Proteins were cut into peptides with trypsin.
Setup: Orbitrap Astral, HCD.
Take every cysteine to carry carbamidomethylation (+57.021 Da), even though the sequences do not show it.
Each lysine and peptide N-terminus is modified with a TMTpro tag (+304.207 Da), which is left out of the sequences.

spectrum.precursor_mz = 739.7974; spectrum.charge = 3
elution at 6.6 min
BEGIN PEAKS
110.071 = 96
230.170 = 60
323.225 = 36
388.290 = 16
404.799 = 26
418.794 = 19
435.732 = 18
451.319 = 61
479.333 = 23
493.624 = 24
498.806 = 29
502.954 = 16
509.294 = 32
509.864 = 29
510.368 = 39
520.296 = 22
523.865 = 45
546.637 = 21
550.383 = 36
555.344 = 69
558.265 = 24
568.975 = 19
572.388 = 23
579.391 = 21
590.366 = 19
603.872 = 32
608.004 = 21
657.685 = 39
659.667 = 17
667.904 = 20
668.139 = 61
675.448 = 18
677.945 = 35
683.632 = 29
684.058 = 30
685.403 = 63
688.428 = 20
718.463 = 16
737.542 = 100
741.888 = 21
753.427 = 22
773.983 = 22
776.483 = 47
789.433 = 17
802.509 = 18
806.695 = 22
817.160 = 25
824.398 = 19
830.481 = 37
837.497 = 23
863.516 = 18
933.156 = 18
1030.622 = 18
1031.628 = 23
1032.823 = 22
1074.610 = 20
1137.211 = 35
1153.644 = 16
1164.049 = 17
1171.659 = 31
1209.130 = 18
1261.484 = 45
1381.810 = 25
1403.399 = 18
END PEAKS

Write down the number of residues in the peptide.
13 residues.

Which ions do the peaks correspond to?
ion	m/z
b2++	418.794
y1	451.319
y7++	509.294
b4++	523.865
y2	550.383
b5++	572.388
b8++	677.945
y4	776.483
y5	863.516
y8	1074.610
y9-H2O	1153.644
y9	1171.659
y11	1381.810

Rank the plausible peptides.
KVPLPGPGSPEVK 99%

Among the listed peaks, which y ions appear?
y1, y2, y4, y5, y7, y8, y9 and y11.

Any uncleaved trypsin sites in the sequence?
The chain stayed uncut after K1, which makes 1.

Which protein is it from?
Caskin-1 (CASKIN1, Q8WXD9), residues 1249 to 1261.